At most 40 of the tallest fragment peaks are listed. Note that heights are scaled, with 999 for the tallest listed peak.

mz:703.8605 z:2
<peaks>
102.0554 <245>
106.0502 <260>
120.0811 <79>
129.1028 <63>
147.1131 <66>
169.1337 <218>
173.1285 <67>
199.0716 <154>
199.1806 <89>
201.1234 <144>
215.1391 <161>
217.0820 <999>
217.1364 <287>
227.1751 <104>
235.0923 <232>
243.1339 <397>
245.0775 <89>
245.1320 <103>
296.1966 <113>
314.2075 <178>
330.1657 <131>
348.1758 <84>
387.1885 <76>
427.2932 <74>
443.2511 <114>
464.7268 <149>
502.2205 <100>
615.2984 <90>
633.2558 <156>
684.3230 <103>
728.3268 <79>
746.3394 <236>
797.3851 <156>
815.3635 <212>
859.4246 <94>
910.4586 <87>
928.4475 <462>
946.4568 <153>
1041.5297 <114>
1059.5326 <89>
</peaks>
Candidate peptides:
- LMDGSEILSLLES (prob. 99%)
Modifications: none
Matched intensity: 77%
From protein: Band 4.1-like protein 3 (Epb41l3, Q9WV92)
Residues: 631-643
Taxon: Mus musculus
Precursor neutral mass: 1405.706 Da
Cleavage: one end was not made by the enzyme
Order not fixed by the main ion series: L1-M2, D3-E6
Peak identities: {"Imm-E": 102.06, "y(1)": 106.05, "internal LS-CO": 173.13, "internal IL-CO": 199.18, "internal LS": 201.12, "internal EI-CO": 215.14, "y(2)-H2O": 217.08, "a(2)": 217.14, "internal IL": 227.18, "y(2)": 235.09, "internal EI": 243.13, "b(2)": 245.13, "internal ILS-H2O": 296.20, "internal ILS": 314.21, "y(3)-H2O": 330.17, "y(3)": 348.18, "internal GSEI": 387.19, "internal ILSL": 427.29, "y(4)-H2O": 443.25, "b(6)": 633.26, "b(7)-H2O": 728.33, "b(7)": 746.34, "b(8)": 859.42, "b(9)-H2O": 928.45, "b(9)": 946.46, "b(10)-H2O": 1041.53, "b(10)": 1059.53}

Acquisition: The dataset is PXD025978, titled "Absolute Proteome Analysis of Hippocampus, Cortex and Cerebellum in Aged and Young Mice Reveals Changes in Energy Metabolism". Source species: Mus musculus. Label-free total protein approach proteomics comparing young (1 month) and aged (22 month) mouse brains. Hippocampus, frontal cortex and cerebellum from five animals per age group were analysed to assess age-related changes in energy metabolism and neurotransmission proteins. The sample: strain: C57BL/10J; extract: SDS lysate, MED FASP LysC and trypsin digest. Enzyme: trypsin. Mass spectrometer: Q Exactive HF. Fragmentation method: HCD.